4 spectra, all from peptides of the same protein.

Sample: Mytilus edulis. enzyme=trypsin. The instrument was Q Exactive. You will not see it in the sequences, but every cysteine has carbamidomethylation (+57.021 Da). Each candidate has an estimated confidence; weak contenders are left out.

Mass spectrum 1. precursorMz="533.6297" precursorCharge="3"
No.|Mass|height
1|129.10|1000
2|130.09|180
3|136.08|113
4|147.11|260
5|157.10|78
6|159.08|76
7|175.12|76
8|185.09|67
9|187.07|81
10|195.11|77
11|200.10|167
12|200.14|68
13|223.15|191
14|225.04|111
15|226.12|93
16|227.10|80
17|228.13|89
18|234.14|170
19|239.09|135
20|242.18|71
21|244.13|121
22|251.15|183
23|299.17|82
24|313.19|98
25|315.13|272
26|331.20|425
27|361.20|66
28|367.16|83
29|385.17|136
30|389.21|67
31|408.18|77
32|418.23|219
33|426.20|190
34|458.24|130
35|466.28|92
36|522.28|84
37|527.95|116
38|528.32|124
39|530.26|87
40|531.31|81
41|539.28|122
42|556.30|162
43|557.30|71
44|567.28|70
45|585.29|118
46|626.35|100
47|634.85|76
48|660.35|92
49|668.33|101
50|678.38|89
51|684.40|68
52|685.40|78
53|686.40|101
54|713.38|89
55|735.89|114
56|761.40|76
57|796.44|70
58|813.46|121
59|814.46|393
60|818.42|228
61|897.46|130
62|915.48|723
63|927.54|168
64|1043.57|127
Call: KDAQIKPGTEISPSK (0.99)
Fragment assignments: 129.10 y1-H2O, 130.09 y1-NH3, 147.11 y1, 157.10 y3-H2O++, 159.08 GT internal, 185.09 SP internal, 187.07 DA internal, 200.10 AQ internal, 226.12 b2-H2O, 227.10 b2-NH3, 234.14 y2, 242.18 IK internal, 244.13 b2, 313.19 y3-H2O, 315.13 DAQ internal, 331.20 y3, 385.17 PGTE internal, 418.23 y4, 426.20 b4-NH3, 458.24 y9++, 527.95 parent-NH3+++, 528.32 a5, 531.31 y5, 539.28 b5-NH3, 556.30 b5, 585.29 PGTEIS internal, 634.85 b12++, 660.35 y6, 678.38 y13++, 684.40 b6, 735.89 y14++, 761.40 y7, 818.42 y8, 897.46 y9-H2O, 915.48 y9, 1043.57 y10

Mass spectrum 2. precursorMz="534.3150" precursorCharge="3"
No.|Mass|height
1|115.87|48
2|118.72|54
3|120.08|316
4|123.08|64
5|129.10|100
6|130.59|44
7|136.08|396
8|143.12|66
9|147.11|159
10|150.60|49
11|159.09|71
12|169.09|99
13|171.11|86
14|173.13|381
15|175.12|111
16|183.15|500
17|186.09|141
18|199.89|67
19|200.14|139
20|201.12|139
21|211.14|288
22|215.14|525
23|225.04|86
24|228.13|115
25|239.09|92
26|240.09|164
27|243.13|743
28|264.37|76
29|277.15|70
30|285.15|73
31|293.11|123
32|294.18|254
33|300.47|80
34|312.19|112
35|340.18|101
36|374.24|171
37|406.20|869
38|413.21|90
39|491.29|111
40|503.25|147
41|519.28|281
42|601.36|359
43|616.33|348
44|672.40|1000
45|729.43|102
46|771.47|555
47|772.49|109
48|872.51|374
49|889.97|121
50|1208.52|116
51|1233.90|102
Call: LEYLPITVANLNLK (0.99)
Fragment assignments: 129.10 y1-H2O, 136.08 imm Y, 143.12 VA-CO internal, 147.11 y1, 171.11 VA internal, 173.13 TV-CO internal, 183.15 LP-CO internal, 186.09 AN internal, 200.14 NL-CO internal, 201.12 TV internal, 211.14 LP internal, 215.14 a2, 228.13 NL internal, 243.13 b2, 285.15 VAN internal, 293.11 EY internal, 294.18 PIT-H2O internal, 312.19 PIT internal, 374.24 y3, 406.20 b3, 491.29 a4, 503.25 EYLP internal, 519.28 b4, 601.36 y5, 616.33 b5, 672.40 y6, 771.47 y7, 872.51 y8

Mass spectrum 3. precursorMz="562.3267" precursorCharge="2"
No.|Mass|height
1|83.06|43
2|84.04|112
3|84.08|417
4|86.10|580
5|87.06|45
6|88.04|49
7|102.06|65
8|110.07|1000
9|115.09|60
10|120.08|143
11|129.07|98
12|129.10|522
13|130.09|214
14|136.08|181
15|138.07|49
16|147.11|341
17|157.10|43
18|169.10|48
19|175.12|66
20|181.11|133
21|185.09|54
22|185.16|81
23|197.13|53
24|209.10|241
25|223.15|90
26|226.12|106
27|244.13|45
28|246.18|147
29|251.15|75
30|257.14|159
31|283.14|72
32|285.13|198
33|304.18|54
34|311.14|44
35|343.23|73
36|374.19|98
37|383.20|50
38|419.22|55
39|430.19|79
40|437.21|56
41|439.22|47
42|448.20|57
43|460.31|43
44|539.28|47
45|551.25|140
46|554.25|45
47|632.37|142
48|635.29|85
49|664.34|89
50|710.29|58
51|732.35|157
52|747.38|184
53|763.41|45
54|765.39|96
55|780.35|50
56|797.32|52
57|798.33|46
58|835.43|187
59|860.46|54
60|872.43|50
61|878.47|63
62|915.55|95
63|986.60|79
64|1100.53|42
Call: HAIDNITIVK (0.99)
Fragment assignments: 84.08 imm K-NH3, 86.10 imm L/I, 87.06 imm N, 88.04 imm D, 110.07 imm H, 129.10 y1-H2O, 130.09 y1-NH3, 147.11 y1, 181.11 a2, 209.10 b2, 246.18 y2, 304.18 b3-H2O, 374.19 b7-H2O++, 383.20 b7++, 437.21 b4, 460.31 y4, 551.25 b5, 664.34 b6, 747.38 b7-H2O, 765.39 b7, 860.46 b8-H2O, 878.47 b8, 915.55 y8, 986.60 y9

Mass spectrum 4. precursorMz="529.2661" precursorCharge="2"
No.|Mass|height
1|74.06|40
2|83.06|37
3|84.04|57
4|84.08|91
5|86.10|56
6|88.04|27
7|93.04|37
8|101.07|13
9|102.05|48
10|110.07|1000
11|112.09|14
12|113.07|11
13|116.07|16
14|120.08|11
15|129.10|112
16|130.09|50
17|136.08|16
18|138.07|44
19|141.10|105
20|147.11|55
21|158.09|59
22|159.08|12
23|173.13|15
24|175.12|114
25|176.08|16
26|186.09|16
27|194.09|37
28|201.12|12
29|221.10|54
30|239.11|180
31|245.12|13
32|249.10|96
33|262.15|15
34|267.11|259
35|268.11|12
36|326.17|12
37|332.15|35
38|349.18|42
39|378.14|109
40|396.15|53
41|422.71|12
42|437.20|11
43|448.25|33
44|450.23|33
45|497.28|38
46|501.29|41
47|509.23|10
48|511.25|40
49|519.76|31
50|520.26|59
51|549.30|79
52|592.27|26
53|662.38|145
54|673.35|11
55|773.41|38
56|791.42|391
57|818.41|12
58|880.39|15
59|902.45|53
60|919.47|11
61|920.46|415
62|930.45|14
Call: HEELTVSSR (0.99)
Fragment assignments: 74.06 imm T, 84.04 imm E-H2O, 86.10 imm L/I, 102.05 imm E, 110.07 imm H, 112.09 imm R-NH3, 158.09 y1-NH3, 173.13 TV-CO internal, 175.12 y1, 201.12 TV internal, 239.11 a2, 245.12 y2-NH3, 249.10 b2-H2O, 262.15 y2, 267.11 b2, 332.15 y3-NH3, 349.18 y3, 378.14 b3-H2O, 396.15 b3, 448.25 y4, 509.23 b4, 520.26 parent-H2O++, 549.30 y5, 592.27 b5-H2O, 662.38 y6, 773.41 y7-H2O, 791.42 y7, 902.45 y8-H2O, 920.46 y8

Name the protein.
SCRIB (MEDL_5101, A0A8S3Q6B9).